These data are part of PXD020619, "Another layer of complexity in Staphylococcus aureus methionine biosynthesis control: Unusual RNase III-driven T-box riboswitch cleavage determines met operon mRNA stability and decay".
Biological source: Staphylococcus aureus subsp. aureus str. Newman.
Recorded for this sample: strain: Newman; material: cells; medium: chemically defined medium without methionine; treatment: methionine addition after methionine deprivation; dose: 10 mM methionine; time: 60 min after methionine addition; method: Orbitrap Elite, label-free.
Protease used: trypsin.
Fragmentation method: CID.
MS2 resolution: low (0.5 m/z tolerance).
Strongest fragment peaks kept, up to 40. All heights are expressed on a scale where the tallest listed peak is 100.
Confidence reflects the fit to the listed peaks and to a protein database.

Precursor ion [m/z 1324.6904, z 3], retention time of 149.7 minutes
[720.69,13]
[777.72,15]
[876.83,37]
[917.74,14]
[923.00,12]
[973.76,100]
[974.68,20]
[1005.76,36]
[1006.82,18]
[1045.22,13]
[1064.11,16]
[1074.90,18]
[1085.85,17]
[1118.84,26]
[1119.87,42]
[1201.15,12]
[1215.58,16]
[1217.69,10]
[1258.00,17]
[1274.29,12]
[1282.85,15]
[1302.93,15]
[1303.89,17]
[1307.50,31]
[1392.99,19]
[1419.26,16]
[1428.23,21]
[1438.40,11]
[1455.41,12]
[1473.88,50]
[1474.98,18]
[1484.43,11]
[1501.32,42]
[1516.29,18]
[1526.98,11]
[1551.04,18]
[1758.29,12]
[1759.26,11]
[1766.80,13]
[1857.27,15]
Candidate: [+57.0215]-VLSHILGVELPNPSMIDESVVIVGNDLTPSDTAQLNK - 0.30; else VLSH[+57.0215]ILGVELPNPSMIDESVVIVGNDLTPSDTAQLNK - 0.05
Annotation (best match): 973.76: y9, 1074.90: y10, 1302.93: y12, 1473.88: y14, 1484.43: y28++, 720.69: b6, 777.72: b7, 1005.76: b9, 1118.84: b10, 1758.29: b16, 1045.22: b19++, 1085.85: b20-H2O++, 876.83: y8 or b8, 974.68: y9 M+1, 1006.82: b9 M+1, 1474.98: y14 M+1, 1759.26: b16 M+1